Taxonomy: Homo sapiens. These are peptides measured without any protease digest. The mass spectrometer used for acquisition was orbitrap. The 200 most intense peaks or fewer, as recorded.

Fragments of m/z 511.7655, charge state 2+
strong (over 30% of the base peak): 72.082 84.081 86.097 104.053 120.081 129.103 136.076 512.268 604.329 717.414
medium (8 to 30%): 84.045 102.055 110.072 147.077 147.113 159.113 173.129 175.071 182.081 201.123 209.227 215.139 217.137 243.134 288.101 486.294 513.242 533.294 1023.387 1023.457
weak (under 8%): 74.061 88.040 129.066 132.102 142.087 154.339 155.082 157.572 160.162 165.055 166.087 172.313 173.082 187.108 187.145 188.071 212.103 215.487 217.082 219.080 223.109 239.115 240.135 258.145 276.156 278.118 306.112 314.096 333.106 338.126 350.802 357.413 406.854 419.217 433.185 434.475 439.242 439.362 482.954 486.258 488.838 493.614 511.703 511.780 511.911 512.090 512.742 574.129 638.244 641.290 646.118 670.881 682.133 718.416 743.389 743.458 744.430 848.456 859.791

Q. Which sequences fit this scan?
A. SSMLASAVEK
P(correct): 0.99

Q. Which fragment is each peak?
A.
mz,ion
72.082,Imm-V
84.045,Imm-E-H2O
84.081,Imm-K-NH3
86.097,Imm-L/I
102.055,Imm-E
104.053,Imm-M
129.103,y(1)-H2O
147.077,a(2)
147.113,y(1)
175.071,b(2)
258.145,y(2)-H2O
276.156,y(2)
278.118,a(3)
288.101,b(3)-H2O
306.112,b(3)
533.294,y(5)
604.329,y(6)
717.414,y(7)
718.416,y(7) 13C
848.456,y(8)

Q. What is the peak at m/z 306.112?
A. mz=306.112; ion=b(3); description=the first 3 residues (SSM), charge 1+

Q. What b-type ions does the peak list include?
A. b2 and b3.

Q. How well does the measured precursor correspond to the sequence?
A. Theory gives m/z 511.7630; the error is then +4.9 ppm.